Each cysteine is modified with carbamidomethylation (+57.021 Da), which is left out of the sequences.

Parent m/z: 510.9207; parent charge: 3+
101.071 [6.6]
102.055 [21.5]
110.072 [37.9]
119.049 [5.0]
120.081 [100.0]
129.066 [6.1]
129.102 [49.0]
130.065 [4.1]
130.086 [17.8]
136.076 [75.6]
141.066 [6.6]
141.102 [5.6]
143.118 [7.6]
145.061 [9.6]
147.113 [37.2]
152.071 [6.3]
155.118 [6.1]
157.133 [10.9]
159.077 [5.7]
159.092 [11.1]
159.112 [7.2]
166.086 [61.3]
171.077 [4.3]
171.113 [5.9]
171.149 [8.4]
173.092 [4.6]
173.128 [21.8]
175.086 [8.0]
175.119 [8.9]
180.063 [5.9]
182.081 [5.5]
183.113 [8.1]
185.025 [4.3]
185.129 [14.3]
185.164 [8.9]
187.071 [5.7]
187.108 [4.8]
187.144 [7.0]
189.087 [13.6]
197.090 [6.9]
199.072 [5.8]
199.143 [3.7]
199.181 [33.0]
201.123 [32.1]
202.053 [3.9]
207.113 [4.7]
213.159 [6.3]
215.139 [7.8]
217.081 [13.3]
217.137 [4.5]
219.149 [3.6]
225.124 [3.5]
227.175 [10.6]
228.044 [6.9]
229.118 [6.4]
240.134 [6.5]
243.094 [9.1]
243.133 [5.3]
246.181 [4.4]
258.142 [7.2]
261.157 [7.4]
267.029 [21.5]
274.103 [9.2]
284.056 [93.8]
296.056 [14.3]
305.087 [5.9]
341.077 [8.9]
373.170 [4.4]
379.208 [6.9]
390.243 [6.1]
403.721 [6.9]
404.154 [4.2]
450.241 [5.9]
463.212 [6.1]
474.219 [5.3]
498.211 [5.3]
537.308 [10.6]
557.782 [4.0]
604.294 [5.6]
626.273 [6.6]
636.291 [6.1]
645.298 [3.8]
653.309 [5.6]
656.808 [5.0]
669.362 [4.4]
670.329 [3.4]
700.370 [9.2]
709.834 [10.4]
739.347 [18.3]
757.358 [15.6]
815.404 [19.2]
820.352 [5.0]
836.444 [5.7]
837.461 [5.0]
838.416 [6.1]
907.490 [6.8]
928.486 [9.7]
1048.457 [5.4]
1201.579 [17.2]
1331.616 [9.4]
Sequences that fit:
#1 LSESGELDYFRSK (99%)
PTMs: none | Chemical formula: C67H103N17O24 | Calculated mass: 1529.7362 Da | Precursor mass error: +2.7 ppm | Backbone bonds with an ion: 10 of 12 | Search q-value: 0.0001 | Protein match: Glutamate receptor (si:ch211-251b21.1, B8JLR6) | Observed mass: 1529.740 Da | Stretches of unproven order: L1-S2, R11-S12
Explained peaks:
| m/z | ion |
|---|---|
| 102.055 | E immonium |
| 120.081 | F immonium |
| 129.102 | y1-H2O |
| 130.086 | y1-NH3 |
| 136.076 | Y immonium |
| 147.113 | y1 |
| 173.128 | a2 |
| 183.113 | b2-H2O |
| 201.123 | b2 |
| 274.103 | int ESG |
| 390.243 | y3 |
| 474.219 | b5 |
| 537.308 | y4 |
| 557.782 | y9++ |
| 656.808 | y11-H2O++ |
| 700.370 | y5 |
| 815.404 | y6 |
| 928.486 | y7 |
| 1201.579 | y10 |

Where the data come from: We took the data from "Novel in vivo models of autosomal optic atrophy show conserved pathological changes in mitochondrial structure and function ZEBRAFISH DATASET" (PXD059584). Source species: Danio rerio. Conditions of this sample: material: larval heads. The peptides result from digestion with trypsin. Instrument = Q Exactive. The software merged each recognised isotope cluster into one peak at charge 1.